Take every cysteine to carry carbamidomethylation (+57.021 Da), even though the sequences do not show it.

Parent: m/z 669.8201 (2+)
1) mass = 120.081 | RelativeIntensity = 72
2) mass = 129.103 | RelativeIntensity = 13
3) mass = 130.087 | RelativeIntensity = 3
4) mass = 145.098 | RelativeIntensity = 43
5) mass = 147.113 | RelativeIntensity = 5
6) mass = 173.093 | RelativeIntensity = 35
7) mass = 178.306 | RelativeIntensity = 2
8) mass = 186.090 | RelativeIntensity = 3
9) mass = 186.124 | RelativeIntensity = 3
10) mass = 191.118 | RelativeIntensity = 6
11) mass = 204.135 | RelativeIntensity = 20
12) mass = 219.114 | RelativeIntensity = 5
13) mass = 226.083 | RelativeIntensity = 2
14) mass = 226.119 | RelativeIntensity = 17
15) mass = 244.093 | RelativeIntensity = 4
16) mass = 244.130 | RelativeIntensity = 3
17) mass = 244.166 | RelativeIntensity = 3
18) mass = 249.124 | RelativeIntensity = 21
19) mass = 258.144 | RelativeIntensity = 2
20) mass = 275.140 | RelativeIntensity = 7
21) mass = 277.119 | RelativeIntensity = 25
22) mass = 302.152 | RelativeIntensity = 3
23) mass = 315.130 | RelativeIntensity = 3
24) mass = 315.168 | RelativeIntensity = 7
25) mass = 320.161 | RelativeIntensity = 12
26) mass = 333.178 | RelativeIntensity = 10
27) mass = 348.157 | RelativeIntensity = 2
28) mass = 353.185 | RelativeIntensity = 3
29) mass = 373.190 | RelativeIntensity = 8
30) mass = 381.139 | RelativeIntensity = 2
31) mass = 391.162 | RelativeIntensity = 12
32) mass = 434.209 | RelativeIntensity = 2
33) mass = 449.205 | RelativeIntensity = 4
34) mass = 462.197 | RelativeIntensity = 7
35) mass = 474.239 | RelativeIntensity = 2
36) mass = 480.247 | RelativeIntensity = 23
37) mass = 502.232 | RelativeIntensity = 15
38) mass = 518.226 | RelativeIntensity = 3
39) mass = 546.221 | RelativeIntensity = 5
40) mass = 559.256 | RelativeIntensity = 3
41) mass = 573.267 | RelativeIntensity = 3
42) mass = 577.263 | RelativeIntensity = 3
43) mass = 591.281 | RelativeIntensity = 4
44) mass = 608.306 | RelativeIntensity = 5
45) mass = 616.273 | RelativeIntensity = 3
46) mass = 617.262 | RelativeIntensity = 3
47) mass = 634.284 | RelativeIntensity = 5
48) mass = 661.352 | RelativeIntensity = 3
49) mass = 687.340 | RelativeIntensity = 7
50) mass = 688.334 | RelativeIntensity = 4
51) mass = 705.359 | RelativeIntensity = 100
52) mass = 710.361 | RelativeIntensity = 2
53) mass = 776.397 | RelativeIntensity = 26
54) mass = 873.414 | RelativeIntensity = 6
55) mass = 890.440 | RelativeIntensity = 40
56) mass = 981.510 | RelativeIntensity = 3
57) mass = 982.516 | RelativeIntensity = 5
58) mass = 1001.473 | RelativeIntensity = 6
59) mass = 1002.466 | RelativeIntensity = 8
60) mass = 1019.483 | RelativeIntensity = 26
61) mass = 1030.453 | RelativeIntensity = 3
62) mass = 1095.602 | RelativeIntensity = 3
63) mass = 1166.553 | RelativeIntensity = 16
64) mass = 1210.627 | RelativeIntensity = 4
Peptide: no reliable match
Observed mass: 1337.626 Da

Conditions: Peptides were generated by digestion with trypsin. The fragmentation method was HCD, and the measurements were made on Orbitrap Fusion Lumos.